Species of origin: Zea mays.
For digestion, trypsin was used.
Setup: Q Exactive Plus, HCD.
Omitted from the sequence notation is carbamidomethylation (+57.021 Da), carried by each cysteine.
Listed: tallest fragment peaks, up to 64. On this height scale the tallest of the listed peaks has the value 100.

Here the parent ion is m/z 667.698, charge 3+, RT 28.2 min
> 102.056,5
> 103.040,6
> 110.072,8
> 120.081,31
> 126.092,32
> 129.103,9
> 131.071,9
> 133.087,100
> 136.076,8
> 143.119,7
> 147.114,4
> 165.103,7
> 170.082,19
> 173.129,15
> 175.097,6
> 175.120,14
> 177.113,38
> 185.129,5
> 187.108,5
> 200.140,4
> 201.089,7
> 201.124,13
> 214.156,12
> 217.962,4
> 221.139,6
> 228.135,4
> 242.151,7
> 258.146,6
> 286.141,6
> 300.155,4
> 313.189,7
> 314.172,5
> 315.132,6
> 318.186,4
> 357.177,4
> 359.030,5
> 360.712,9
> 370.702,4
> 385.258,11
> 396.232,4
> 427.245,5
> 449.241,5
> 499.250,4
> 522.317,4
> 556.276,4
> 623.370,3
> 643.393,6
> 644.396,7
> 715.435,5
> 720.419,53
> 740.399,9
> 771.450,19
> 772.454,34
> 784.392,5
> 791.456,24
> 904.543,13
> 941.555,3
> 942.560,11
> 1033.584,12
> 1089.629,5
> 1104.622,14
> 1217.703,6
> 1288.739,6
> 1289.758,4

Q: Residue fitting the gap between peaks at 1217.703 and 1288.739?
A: Spacing 71.036 -> alanine (A), residue mass 71.037.

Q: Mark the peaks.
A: [(175.120, "y1 +R"), (385.258, "y3 +PI"), (522.317, "y4 +H"), (623.370, "y5 +T"), (720.419, "y6 +P"), (360.712, "y6++"), (791.456, "y7 +A"), (396.232, "y7++"), (904.543, "y8 +L"), (1033.584, "y9 +E"), (1104.622, "y10 +A"), (1217.703, "y11 +L"), (1288.739, "y12 +A"), (286.141, "b2 +K[Malonyl]A"), (357.177, "b3 +A"), (784.392, "b7"), (449.241, "b8++ +L"), (740.399, "b14++"), (187.108, "a1"), (258.146, "a2"), (300.155, "DIA internal"), (314.172, "LAE internal"), (315.132, "AQD internal"), (102.056, "imm. E"), (110.072, "imm. H"), (1289.758, "y12 M+1")]

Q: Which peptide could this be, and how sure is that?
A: K[Malonyl]AAQDIALAELAPTHPIR (high)

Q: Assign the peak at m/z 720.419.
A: That's y6 at m/z 720.419, in other words the last 6 residues (PTHPIR), charge 1+.

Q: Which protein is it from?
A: 14-3-3-like protein GF14-12 (GRF2, Q01526), residues 159 to 176 (shared; other genes: 8).

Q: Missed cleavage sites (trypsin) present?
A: No site was missed.